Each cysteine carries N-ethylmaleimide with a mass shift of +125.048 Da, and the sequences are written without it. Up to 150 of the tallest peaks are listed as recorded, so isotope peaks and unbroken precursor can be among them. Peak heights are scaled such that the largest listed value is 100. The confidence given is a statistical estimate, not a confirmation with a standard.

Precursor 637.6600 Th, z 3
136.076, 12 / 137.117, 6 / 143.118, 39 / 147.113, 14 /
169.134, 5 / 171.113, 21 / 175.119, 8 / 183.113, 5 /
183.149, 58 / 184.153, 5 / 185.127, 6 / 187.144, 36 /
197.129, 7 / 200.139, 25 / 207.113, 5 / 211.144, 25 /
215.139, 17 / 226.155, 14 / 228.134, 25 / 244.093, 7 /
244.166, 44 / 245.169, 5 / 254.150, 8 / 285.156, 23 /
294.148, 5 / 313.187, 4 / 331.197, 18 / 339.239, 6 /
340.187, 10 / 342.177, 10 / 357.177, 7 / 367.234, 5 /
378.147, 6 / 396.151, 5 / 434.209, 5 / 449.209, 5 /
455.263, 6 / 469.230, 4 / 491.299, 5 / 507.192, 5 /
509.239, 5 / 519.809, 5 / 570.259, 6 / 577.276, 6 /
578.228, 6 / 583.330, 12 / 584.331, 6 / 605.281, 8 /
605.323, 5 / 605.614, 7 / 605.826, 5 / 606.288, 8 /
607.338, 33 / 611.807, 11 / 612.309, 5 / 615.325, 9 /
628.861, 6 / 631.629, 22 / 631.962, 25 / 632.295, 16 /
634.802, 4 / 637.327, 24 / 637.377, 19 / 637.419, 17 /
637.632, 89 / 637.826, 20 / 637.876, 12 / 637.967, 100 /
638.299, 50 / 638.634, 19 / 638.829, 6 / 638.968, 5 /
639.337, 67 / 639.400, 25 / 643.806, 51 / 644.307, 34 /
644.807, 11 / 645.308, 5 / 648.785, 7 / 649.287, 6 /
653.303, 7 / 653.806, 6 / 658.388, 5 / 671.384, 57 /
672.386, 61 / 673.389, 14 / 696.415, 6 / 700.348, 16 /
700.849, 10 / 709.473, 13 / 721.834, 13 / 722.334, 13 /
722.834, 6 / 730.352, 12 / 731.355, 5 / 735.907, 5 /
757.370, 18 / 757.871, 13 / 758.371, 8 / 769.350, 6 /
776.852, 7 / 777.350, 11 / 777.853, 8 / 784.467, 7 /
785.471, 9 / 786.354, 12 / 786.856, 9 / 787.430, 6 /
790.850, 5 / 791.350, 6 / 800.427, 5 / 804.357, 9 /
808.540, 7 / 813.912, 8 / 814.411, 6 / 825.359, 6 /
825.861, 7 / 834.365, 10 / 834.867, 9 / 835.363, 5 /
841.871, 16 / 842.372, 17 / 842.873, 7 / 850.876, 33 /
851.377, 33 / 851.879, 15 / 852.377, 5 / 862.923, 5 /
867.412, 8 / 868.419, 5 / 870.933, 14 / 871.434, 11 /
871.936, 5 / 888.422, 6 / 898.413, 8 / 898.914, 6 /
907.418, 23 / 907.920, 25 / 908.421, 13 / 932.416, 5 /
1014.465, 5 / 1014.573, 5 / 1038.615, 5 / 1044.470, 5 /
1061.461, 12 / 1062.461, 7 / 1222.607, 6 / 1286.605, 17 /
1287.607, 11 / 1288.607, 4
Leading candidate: AVNLNLPTAQ[Deamidated]HELNM[Oxidation]TK
Confidence: 0.90
Chemical formula: C81H135N23O28S | Calculated monoisotopic mass: 1909.9568 Da | Error: +0.7 ppm | Observed mass: 1909.958 Da | Stretches of unproven order: A1-V2, P7-Q10, H11-L13, N14-T16
Peak identities: a2 at 143.12, y1 at 147.11, b2 at 171.11, b3 at 285.16, y3-CH4SO at 331.20, y4 at 509.24, y11-CH4SO^2+ at 611.81, y11-CH4SO^2+ 13C at 612.31, y11-H2O^2+ at 634.80, y11^2+ at 643.81, y11^2+ 13C at 644.31, y11^2+ 13C2 at 644.81, y11^2+ 13C3 at 645.31, y12^2+ at 700.35, y12^2+ 13C at 700.85, y13^2+ at 757.37, y13^2+ 13C at 757.87, y13^2+ 13C2 at 758.37, y14^2+ at 813.91, y14^2+ 13C at 814.41, y15^2+ at 870.93, y15^2+ 13C at 871.43, y15^2+ 13C2 at 871.94, y7 at 888.42, y11-CH4SO at 1222.61, y11 at 1286.61, y11 13C at 1287.61, y11 13C2 at 1288.61

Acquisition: Source species: Drosophila melanogaster. Sample details: strain: S2R+; material: cells; silac mix: Hakai knockdown (heavy) vs lacZ control knockdown (light), forward. Proteolytic enzyme: trypsin. Acquired on Q Exactive Plus with HCD.